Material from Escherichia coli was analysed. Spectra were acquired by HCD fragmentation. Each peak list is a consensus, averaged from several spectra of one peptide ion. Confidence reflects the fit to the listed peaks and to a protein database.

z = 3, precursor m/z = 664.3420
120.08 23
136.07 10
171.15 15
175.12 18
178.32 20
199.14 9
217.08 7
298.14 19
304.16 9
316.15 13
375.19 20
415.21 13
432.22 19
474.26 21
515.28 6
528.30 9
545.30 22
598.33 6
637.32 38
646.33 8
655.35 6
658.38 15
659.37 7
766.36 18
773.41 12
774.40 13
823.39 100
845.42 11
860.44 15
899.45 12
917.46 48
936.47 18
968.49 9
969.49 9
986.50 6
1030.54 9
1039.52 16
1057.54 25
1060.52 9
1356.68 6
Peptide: N(deam)TVVIMTSNLGSDLIQER (prob. 0.99)
PTMs: deamidation on N1; Chemical formula: C83H143N23O31S; Calculated mass: 1990.0041 Da; Bonds covered: 13 of 17; Residues the ladder does not order: N1-T2, M6-N9
What each peak is: 917.46: y8 | 545.30: y4 | 432.22: y3 | 298.14: b3-18 | 175.12: y1 | 658.38: y5 | 860.44: y7 | 316.15: b3 | 415.21: b4 | 899.45: y8-18 | 773.41: y6 | 304.16: y2 | 1030.54: y9 | 528.30: b5 | 217.08: b2 | 659.37: y5 isotope